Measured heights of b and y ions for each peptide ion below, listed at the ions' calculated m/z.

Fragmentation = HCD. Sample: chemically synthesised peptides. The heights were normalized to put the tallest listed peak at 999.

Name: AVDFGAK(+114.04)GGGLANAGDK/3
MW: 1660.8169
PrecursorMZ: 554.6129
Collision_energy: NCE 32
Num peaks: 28
147.11 50 y1
171.11 350 b2
262.14 50 y2
286.14 230 b3
319.16 130 y3
344.68 10 y7++
390.20 150 y4
490.23 10 b5
504.24 190 y5
551.29 350 y11++
561.27 10 b6
575.28 330 y6
586.80 120 y12++
615.32 200 y13++
688.36 70 y7
688.85 170 y14++
745.38 120 y8
746.36 160 y15++
795.90 10 y16++
802.41 250 y9
803.40 80 b7
859.43 999 y10
860.43 330 b8
917.45 30 b9
974.47 10 b10
1101.56 140 y11
1172.60 30 y12
1229.62 40 y13

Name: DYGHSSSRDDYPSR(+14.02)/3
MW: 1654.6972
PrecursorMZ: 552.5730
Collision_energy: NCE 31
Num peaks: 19
189.13 60 y1
279.10 70 b2
336.12 20 b3
373.22 90 y3
445.69 20 b8++
473.18 60 b4
503.20 40 b9++
505.24 50 y8++
536.28 280 y4
548.75 220 y9++
560.21 20 b5
560.72 120 b10++
592.27 999 y10++
642.25 20 b11++
651.31 40 y5
660.80 290 y11++
689.31 959 y12++
766.34 30 y6
770.84 10 y13++

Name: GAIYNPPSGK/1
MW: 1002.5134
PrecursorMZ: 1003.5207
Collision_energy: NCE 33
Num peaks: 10
242.15 60 b3
291.17 20 y3
388.22 120 y4
405.21 10 b4
485.27 999 y5
519.26 20 b5
599.31 100 y6
616.31 30 b6
762.38 40 y7
875.46 10 y8

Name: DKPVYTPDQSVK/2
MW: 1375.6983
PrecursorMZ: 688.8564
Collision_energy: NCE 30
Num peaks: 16
147.11 50 y1
244.13 270 b2
246.18 50 y2
333.21 50 y3
440.25 60 b4
461.27 110 y4
567.30 989 y10++
603.31 60 b5
631.34 130 y11++
673.35 490 y6
704.36 40 b6
774.40 320 y7
916.44 40 b8
937.46 769 y8
1036.53 220 y9
1133.58 999 y10

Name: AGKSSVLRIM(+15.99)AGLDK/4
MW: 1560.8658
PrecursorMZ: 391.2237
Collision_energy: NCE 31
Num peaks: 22
129.07 90 b2
147.11 739 y1
257.16 70 b3
262.14 519 y2
304.86 40 b9+++
322.19 110 b7++
344.19 70 b4
353.87 60 b10+++
375.22 190 y3
400.24 370 b8++
432.25 270 y4
456.78 380 b9++
460.26 290 y8++
497.62 80 y14+++
503.28 180 y5
516.80 999 y9++
530.30 330 b10++
565.82 50 b11++
566.33 70 y10++
609.85 170 y11++
643.38 130 b7
653.36 410 y12++

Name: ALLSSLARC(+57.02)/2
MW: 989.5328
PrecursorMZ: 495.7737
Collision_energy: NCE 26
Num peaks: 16
179.05 40 y1
185.13 480 b2
298.21 140 b3
335.15 50 y2
385.24 50 b4
403.71 110 y7++
406.19 150 y3
460.26 10 y8++
472.28 20 b5
519.27 140 y4
585.36 10 b6
606.30 400 y5
693.33 999 y6
806.42 759 y7
812.50 40 b8
919.50 10 y8

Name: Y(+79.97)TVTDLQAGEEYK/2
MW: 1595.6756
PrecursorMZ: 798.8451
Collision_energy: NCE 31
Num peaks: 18
147.11 80 y1
310.18 190 y2
345.08 350 b2
439.22 100 y3
444.15 80 b3
545.20 100 b4
568.26 60 y4
625.28 340 y5
660.23 50 b5
696.32 539 y6
773.31 30 b6
824.38 280 y7
937.46 380 y8
972.41 10 b8
1052.49 509 y9
1153.54 999 y10
1252.61 260 y11
1353.65 10 y12

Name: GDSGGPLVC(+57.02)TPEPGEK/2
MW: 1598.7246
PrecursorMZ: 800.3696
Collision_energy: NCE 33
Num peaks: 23
147.11 90 y1
173.06 20 b2
260.09 20 b3
276.16 30 y2
317.11 10 b4
333.18 60 y3
374.13 60 b5
430.23 999 y4
471.18 10 b6
559.27 30 y5
584.27 110 b7
613.81 160 y11++
642.32 20 y12++
656.33 430 y6
683.34 90 b8
757.37 230 y7
917.40 649 y8
1016.47 320 y9
1129.56 70 y10
1170.51 10 b12
1226.61 160 y11
1283.63 40 y12
1340.65 20 y13

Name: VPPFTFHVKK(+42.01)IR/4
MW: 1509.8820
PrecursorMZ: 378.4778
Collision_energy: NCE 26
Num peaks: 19
175.12 40 y1
197.13 100 b2
229.66 10 y3++
274.85 30 y6+++
288.20 50 y2
293.71 40 y4++
343.24 120 y5++
411.77 220 y6++
438.93 999 y10+++
458.31 110 y3
471.28 509 y11+++
485.30 110 y7++
535.83 450 y8++
586.40 290 y4
609.36 719 y9++
657.89 509 y10++
685.47 180 y5
822.53 70 y6
1070.65 10 y8

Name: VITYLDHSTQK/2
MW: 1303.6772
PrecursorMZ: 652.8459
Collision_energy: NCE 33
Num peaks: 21
147.11 150 y1
213.16 470 b2
275.17 20 y2
314.21 170 b3
358.17 10 y6++
376.22 90 y3
414.71 50 y7++
463.25 170 y4
477.27 20 b4
496.25 140 y8++
546.77 300 y9++
600.31 410 y5
603.31 90 y10++
705.38 10 b6
715.34 390 y6
828.42 450 y7
842.44 20 b7
991.48 370 y8
1092.53 999 y9
1158.58 30 b10
1205.62 60 y10

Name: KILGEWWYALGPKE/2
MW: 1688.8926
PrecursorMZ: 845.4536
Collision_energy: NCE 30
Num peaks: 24
148.06 68 y1
242.19 363 b2
276.16 159 y2
355.27 341 b3
373.21 454 y3
412.29 68 b4
430.23 999 y4
541.33 272 b5
543.31 477 y5
614.35 454 y6
724.86 45 y12++
727.41 182 b6
771.93 91 b13++
777.41 409 y7
913.49 91 b7
963.49 409 y8
1076.56 114 b8
1147.59 159 b9
1149.57 454 y9
1260.68 204 b10
1278.62 114 y10
1317.70 136 b11
1335.64 477 y11
1448.72 341 y12

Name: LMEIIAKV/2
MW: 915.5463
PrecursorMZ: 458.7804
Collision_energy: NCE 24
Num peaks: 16
118.09 50 y1
245.13 370 b2
246.18 90 y2
317.22 130 y3
336.72 10 y6++
374.17 180 b3
400.24 30 b7++
402.24 50 y7++
430.30 170 y4
487.26 80 b4
543.39 230 y5
600.34 30 b5
671.38 50 b6
672.43 999 y6
799.47 20 b7
803.47 300 y7